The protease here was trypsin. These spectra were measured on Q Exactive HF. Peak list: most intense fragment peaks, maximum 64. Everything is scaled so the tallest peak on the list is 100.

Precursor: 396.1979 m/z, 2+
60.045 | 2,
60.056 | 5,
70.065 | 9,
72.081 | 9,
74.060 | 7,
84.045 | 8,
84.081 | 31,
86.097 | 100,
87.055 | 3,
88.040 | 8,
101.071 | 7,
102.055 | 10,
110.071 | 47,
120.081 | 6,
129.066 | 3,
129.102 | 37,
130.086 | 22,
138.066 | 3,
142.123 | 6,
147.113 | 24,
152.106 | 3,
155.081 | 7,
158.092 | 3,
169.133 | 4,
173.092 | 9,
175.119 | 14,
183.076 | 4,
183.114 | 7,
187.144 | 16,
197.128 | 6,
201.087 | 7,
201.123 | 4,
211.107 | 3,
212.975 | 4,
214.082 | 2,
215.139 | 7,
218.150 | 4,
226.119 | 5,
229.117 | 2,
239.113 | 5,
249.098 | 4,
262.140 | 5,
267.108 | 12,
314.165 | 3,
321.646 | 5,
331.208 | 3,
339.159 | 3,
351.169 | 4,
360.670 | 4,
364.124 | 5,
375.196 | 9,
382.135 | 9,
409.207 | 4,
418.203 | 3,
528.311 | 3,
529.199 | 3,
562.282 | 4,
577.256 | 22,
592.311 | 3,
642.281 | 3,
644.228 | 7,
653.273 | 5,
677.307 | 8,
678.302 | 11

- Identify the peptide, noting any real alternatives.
  LTSDAER
ID confidence: fairly confident, 85%

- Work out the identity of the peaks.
  * 60.045 = S immonium
* 74.060 = T immonium
* 84.045 = E-H2O immonium
* 86.097 = L/I immonium
* 88.040 = D immonium
* 102.055 = E immonium
* 158.092 = y1-NH3
* 175.119 = y1
* 187.144 = a2
* 197.128 = b2-H2O
* 215.139 = b2
* 375.196 = y3
* 577.256 = y5
* 678.302 = y6

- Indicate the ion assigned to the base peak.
  That peak, m/z 86.097, is L/I immonium: the immonium ion of leucine or isoleucine.

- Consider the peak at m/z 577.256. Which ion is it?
  The peak at m/z 577.256 is the ion y5, which here means the last 5 residues (SDAER), charge 1+.

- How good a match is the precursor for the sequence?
  The theoretical m/z is 396.1983, which gives an error of -1.1 ppm.